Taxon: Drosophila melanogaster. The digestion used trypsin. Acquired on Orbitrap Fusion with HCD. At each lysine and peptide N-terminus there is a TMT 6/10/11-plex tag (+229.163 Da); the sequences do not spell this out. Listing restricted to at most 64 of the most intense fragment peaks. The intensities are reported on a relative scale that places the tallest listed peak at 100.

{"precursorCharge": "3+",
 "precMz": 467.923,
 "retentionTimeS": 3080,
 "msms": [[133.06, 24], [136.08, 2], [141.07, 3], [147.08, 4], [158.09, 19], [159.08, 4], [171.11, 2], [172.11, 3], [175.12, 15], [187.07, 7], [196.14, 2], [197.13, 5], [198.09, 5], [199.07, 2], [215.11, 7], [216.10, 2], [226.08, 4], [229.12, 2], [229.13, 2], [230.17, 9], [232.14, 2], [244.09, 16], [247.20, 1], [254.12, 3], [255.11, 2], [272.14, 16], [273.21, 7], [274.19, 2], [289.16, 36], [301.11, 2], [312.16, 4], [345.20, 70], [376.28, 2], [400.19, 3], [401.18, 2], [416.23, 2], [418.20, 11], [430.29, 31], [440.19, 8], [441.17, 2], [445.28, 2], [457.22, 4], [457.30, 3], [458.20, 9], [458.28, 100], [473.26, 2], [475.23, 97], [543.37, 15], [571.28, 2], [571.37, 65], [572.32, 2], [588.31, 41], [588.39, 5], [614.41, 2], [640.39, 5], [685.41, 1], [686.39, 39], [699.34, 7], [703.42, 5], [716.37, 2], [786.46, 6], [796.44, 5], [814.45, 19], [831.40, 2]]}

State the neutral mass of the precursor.
With 1.00728 as the proton mass, (m/z − 1.00728) × 3 = 1400.747 Da.

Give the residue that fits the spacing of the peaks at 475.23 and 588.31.
Measured gap 113.08 versus residue mass 113.08: a match to leucine or isoleucine (L/I).

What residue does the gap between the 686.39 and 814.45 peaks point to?
Measured gap 128.06 versus residue mass 128.06: a match to glutamine (Q).

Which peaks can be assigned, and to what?
175.12 y1
232.14 y2
289.16 y3
418.20 y4
475.23 y5
588.31 y6
716.37 y7
831.40 y8
345.20 b1
458.28 b2
571.37 b3
686.39 b4
814.45 b5
158.09 y1-NH3
215.11 y2-NH3
272.14 y3-NH3
400.19 y4-H2O
401.18 y4-NH3
457.22 y5-H2O
458.20 y5-NH3
571.28 y6-NH3
699.34 y7-NH3
796.44 b5-H2O
430.29 a2
543.37 a3
786.46 a5
159.08 int GE-CO
171.11 int IG
187.07 int GE
216.10 int DQ-CO
229.12 int LD
244.09 int DQ
301.11 int GEGG
230.17 intact tag

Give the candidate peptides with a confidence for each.
DLLDQIGEGGR
Match probability: 0.99

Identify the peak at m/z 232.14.
The signal at m/z 232.14 corresponds to y2, namely the last 2 residues (GR), charge 1+.

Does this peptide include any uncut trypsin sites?
Zero missed sites.

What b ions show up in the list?
b1, b2, b3, b4 and b5.